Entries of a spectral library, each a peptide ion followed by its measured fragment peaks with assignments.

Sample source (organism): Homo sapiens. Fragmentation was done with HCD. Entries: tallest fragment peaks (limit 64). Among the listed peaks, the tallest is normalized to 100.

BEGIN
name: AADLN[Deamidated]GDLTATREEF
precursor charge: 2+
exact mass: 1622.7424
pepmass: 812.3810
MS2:
115.0870 12 <a2>
120.0811 10 <immonium F>
127.0867 6
129.1024 10
136.0757 8
143.0815 25 <b2>
155.0819 7
166.0864 4 <y1>
171.0762 7
171.1129 3
173.1284 7
175.1194 8
185.1646 7
186.0875 3
186.1237 5
187.0716 4 <int. AD>
201.1235 20 <int. DL-CO>
210.0253 13
215.1389 4 <int. LT>
229.1179 7 <int. DL>
258.1085 87 <b3>
272.1709 4
277.1176 4 <y2-H2O>
288.0830 9 <int. N[Deamidated]GD>
300.1551 4 <int. ADL>
343.1981 14 <a4>
371.1918 5 <b4>
374.2147 4
400.2668 13
401.1672 7 <int. DLN[Deamidated]G>
467.2601 3
554.2896 3
580.2734 5 <y4>
584.3511 19
658.2651 3 <b7>
662.3234 8
674.8170 4 <y12-H2O++>
681.3207 13 <y5>
683.3231 4
683.8219 19 <y12++>
688.3276 3
697.4379 4
703.3289 4
712.3326 13
752.3550 26 <y6>
798.4792 5
853.4055 37 <y7>
966.4902 29 <y8>
968.4581 3
1081.5144 18 <y9>
1088.4800 7
1110.5201 6
1111.5100 9
1138.5378 27 <y10>
1212.5648 4
1235.5626 7 <y11-H2O>
1236.5483 10 <y11-NH3>
1253.5664 100 <y11>
1268.5847 6
1269.5906 7
1366.6414 12 <y12>
1423.6586 4
1481.6556 6
1482.6927 3
END
Assignment confidence: confident